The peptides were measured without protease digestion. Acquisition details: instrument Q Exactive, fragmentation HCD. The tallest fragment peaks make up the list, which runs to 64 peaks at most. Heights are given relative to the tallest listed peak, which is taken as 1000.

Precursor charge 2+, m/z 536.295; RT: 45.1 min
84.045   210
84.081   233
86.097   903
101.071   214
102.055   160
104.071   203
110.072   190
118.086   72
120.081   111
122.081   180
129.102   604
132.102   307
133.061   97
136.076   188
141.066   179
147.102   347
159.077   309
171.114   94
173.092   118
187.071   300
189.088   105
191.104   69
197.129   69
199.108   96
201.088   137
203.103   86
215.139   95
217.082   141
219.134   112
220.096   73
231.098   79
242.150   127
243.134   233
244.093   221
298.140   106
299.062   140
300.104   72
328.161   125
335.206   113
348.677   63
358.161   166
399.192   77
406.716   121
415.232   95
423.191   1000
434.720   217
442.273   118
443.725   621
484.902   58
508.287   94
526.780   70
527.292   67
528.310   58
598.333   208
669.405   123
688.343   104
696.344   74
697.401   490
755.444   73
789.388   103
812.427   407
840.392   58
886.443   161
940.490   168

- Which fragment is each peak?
  132.10 is y1 +I; 415.23 is y7^2; 243.13 is b2 +LE; 527.29 is b4 +RQ; 598.33 is b5 +A; 697.40 is b6 +V; 812.43 is b7 +D; 406.72 is b7^2; 940.49 is b8 +Q; 242.15 is y2-H2O; 358.16 is y3-NH3; 215.14 is a2; 669.41 is a6; 84.05 is E-H2O immonium; 86.10 is L/I immonium; 101.07 is Q immonium; 102.06 is E immonium

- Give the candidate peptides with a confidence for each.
  LERQAVDQI - confident, 99%

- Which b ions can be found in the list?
  b2, b4, b5, b6, b7 and b8.